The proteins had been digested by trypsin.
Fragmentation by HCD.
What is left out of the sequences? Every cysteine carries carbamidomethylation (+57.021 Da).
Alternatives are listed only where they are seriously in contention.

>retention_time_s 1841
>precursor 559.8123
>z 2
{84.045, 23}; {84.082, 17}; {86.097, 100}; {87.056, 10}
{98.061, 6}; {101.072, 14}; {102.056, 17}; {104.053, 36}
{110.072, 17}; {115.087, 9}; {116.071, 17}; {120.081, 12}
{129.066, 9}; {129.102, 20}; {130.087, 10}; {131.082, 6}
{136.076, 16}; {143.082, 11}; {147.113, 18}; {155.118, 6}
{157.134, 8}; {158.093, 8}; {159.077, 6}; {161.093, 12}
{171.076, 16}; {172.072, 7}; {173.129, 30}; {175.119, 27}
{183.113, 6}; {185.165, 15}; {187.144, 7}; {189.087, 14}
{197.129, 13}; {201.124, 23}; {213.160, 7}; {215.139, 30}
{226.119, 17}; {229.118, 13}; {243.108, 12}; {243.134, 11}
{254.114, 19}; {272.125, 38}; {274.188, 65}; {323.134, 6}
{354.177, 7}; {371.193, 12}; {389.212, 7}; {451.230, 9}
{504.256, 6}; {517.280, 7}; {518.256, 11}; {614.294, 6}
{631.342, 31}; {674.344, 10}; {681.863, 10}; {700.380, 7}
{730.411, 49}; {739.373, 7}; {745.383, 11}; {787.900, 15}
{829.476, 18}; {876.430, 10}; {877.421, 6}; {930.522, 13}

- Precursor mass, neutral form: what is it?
  1117.610 Da, which is the difference m/z − 1.00728 multiplied by 2.

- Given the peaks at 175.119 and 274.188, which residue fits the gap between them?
  Gap of 99.069 observed, consistent with residue mass 99.068 for valine (V).

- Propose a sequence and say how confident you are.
  * STTVVLEDVR [0.90]

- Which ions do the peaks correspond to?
    175.119 y1
  274.188 y2
  389.212 y3
  518.256 y4
  631.342 y5
  829.476 y7
  930.522 y8
  189.087 b2
  158.093 y1-NH3
  171.076 b2-H2O
  272.125 b3-H2O
  371.193 b4-H2O
  161.093 a2
  173.129 internal TV-CO
  183.113 internal TV-H2O
  185.165 internal VL-CO
  201.124 internal TV
  213.160 internal VL
  215.139 internal LE-CO
  243.134 internal LE
  84.045 Imm-E-H2O
  86.097 Imm-L/I
  102.056 Imm-E

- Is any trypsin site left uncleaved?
  No site was missed.